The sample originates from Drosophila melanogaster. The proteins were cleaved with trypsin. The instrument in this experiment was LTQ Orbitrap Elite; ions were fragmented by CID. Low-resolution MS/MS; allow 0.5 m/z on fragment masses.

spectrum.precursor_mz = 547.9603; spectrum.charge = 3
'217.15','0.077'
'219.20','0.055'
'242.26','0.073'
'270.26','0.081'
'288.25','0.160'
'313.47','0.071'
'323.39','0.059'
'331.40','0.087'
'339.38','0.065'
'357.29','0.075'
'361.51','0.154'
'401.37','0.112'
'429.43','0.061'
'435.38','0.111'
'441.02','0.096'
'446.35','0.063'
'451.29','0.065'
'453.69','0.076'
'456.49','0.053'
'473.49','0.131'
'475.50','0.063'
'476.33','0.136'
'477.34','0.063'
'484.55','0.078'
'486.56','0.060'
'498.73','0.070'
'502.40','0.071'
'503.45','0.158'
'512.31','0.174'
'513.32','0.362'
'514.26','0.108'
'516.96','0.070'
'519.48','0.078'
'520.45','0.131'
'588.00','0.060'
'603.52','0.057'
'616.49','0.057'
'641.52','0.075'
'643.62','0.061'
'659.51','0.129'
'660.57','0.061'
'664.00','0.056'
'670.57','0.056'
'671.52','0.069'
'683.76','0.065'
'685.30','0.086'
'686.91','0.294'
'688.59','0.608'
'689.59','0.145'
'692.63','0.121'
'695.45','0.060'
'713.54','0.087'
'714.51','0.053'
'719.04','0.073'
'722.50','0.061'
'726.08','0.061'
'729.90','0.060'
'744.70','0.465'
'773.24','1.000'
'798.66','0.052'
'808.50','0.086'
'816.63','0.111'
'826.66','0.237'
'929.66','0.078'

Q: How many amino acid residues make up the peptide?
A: Its length is 16 residues.

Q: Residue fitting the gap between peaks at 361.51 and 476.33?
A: The two peaks differ by 114.82; this matches aspartate (D), residue mass 115.03.

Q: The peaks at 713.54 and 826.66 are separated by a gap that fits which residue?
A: Difference 113.12, in line with leucine or isoleucine (L/I) (residue mass 113.08).

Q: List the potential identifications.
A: {"PGDSLSGVLKPDDTLK": "high, 99%"}

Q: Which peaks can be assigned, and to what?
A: {"773.24": "y15²⁺", "688.59": "y6", "744.70": "y14²⁺", "686.91": "y13²⁺", "826.66": "b9", "361.51": "y3", "689.59": "y6+i", "476.33": "y4", "816.63": "y7", "713.54": "b8", "270.26": "b3", "929.66": "y8", "641.52": "b13²⁺", "671.52": "y6-NH3", "339.38": "b4-H2O", "643.62": "y12²⁺", "670.57": "y6-H2O"}

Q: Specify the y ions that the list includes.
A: y3, y4, y6, y7, y8, y12, y13, y14 and y15.

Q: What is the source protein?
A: Viking, isoform A (vkg, Q9VMV5), residues 237 to 252 (not unique: other genes encoding it, 1).

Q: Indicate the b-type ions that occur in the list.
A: b3, b8, b9 and b13.

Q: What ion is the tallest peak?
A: m/z: 773.24 | Ion: y15²⁺ | Description: the last 15 residues (GDSLSGVLKPDDTLK), charge 2+